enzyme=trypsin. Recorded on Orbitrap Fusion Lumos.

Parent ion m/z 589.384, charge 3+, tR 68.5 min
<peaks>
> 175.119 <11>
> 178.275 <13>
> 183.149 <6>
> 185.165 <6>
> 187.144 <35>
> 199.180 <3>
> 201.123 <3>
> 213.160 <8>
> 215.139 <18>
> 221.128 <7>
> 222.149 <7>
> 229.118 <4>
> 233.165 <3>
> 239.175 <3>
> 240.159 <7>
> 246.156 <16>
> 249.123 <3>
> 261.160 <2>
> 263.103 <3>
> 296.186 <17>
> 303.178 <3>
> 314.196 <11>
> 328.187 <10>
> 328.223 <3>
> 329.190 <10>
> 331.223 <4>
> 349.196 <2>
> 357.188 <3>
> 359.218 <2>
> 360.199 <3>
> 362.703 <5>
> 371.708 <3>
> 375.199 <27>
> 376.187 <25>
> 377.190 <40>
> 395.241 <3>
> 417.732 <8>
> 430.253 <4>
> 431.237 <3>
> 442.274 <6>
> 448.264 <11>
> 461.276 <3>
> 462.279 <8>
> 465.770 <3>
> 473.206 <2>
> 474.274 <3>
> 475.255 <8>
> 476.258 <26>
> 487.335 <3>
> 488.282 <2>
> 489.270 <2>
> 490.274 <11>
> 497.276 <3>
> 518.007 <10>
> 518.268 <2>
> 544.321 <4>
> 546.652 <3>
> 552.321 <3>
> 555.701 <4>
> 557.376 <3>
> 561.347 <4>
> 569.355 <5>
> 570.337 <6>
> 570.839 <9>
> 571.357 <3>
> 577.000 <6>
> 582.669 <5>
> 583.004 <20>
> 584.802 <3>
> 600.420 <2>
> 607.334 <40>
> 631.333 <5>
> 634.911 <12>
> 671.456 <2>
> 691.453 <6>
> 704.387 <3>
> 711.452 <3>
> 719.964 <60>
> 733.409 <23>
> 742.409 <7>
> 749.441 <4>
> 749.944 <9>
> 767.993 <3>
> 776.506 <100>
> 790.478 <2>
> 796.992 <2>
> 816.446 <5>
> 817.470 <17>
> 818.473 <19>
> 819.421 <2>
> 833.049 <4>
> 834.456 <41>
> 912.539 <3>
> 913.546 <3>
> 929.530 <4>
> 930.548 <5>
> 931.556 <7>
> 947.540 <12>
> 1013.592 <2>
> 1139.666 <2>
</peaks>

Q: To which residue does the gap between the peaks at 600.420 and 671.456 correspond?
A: The gap amounts to 71.036; the matching residue is alanine (A) at residue mass 71.037.

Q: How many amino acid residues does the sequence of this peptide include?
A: 16 residues.

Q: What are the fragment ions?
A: 175.119 y1 +R, 487.335 y4 +AKL, 600.420 y5 +L, 671.456 y6 +A, 634.911 y11^2+, 691.453 y12^2+ +I, 719.964 y13^2+ +G, 776.506 y14^2+ +L, 518.007 y14^3+, 833.049 y15^2+ +L, 555.701 y15^3+, 215.139 b2 +TL, 328.223 b3 +L, 711.452 y13-NH3^2+, 767.993 y14-NH3^2+, 187.144 a2

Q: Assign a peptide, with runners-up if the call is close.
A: TLLGIIRLSQALAKLR (99%)